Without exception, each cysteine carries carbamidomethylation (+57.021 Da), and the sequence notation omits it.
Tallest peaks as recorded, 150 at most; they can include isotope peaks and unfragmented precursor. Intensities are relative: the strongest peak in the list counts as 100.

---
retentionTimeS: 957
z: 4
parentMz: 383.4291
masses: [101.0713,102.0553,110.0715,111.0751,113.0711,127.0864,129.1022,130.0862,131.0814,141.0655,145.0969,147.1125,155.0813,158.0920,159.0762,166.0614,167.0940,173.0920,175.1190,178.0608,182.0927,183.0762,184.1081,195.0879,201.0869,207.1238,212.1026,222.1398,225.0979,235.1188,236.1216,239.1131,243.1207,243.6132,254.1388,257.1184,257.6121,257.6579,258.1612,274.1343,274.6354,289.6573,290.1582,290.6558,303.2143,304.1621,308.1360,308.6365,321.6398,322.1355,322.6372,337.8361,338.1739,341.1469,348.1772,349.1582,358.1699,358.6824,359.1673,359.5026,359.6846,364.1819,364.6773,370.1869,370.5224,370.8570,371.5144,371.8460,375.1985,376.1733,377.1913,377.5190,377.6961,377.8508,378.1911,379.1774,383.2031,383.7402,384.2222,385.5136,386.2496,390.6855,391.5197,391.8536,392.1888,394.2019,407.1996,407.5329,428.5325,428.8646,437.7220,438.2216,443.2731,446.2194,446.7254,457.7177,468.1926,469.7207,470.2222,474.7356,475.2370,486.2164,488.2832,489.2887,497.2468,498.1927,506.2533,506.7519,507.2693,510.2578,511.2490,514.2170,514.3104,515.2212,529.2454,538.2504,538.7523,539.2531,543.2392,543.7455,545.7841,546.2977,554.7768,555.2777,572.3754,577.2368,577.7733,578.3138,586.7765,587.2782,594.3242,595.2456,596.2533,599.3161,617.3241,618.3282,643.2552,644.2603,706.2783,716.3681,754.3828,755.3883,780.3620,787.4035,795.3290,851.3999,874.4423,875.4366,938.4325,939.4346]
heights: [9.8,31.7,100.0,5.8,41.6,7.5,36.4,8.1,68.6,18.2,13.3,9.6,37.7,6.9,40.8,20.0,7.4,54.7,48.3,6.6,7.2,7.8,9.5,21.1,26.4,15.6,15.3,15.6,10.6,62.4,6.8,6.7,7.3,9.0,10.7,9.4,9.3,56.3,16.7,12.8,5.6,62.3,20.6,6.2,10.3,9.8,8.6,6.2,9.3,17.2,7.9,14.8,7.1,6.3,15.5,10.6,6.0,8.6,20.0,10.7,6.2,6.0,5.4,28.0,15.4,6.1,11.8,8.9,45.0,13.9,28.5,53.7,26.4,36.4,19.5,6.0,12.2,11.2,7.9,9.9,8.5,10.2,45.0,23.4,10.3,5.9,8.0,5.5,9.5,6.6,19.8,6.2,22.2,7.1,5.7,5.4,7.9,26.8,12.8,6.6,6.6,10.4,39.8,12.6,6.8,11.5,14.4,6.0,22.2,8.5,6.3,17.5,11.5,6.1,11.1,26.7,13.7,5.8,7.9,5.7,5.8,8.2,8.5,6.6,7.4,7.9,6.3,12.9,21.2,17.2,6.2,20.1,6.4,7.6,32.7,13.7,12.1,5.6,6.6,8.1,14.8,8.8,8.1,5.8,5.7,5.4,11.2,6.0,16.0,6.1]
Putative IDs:
1. GTAEPHSASDAGM[+15.9949]KR, firm, 99%
Modifications: oxidation on M13 | Formula: C60H99N21O24S | Calculated monoisotopic mass: 1529.6893 Da | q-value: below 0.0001 | Neutral mass: 1529.687 Da | Order not fixed by the main ion series: G1-T2, A3-E4, S9-D10, G12-M13
Interpreted peaks:
y1	175.1190
y2	303.2143
y4	507.2693
y4(2+)	254.1388
y5	578.3138
y5(2+)	289.6573
y7	780.3620
y7(2+)	390.6855
y8	851.3999
y9	938.4325
y9(2+)	469.7207
y10(2+)	538.2504
y10(3+)	359.1673
y11(2+)	586.7765
y11(3+)	391.5197
b2	159.0762
b8(2+)	376.1733
y1-17	158.0920
y3-64	386.2496
y4-64	443.2731
y4-64(2+)	222.1398
y5-64	514.3104
y5-64(2+)	257.6579
y7-64	716.3681
y8-64	787.4035
y9-64	874.4423
y9-64(2+)	437.7220
y10-64(2+)	506.2533
y10-18(2+)	529.2454
y11-64(2+)	554.7768
y11-18(2+)	577.7733
b2-18	141.0655
b3-18	212.1026
b4-18	341.1469
b10-18(2+)	468.1926
a2	131.0814
prec-17(4+)	379.1774
int. PHSASD	595.2456
immonium E	102.0553
immonium H	110.0715
immonium H isotope	111.0751
y5-64(2+) isotope	258.1612
y5(2+) isotope	290.1582
y10(3+) isotope	359.5026
y11(3+) isotope	391.8536
y11(3+) 2nd isotope	392.1888
y9-64(2+) isotope	438.2216
y9(2+) isotope	470.2222
y10-64(2+) isotope	506.7519
y10(2+) isotope	538.7523
y10(2+) 2nd isotope	539.2531
y11-64(2+) isotope	555.2777
y11(2+) isotope	587.2782
int. PHSASD isotope	596.2533
y9 isotope	939.4346

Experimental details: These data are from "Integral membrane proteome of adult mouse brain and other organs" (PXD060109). The sample is from Mus musculus. Recorded for this sample: genotype: wild type; material: forebrain; extract: integral membrane fraction (carbonate-extracted); time: adult. Proteolytic enzyme: trypsin.